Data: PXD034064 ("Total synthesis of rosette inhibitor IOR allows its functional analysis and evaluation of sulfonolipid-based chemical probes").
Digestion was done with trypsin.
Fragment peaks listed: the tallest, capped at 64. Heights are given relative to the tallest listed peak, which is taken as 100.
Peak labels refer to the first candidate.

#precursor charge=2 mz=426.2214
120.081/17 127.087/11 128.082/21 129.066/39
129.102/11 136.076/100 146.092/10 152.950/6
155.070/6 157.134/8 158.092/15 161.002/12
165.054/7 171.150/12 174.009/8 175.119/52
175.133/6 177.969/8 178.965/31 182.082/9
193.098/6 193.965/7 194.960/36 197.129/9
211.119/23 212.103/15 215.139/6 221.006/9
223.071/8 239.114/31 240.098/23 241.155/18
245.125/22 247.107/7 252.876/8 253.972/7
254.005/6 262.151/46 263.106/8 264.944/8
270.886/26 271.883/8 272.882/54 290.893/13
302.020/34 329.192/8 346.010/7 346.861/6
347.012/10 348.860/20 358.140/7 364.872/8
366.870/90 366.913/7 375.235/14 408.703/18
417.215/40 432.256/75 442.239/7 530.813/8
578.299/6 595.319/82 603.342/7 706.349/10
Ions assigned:
| m/z | ion |
|---|---|
| 175.119 | y(1) |
| 262.151 | y(2) |
| 375.235 | y(3) |
| 432.256 | y(4) |
| 595.319 | y(5) |
| 158.092 | y(1)-NH3 |
| 245.125 | y(2)-NH3 |
| 578.299 | y(5)-NH3 |
| 706.349 | y(6)-NH3 |
| 239.114 | b(2)-H2O |
| 240.098 | b(2)-NH3 |
| 417.215 | p-H2O 2+ |
| 136.076 | Imm-Y |
Sequence: QQYGISR
Estimated confidence: 99%
Molecular formula: C36H58N12O12; Precursor mass error: -1.7 ppm; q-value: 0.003; Taxon: Echinicola pacifica; Measured neutral mass: 850.428 Da; Order not shown by the fragments: none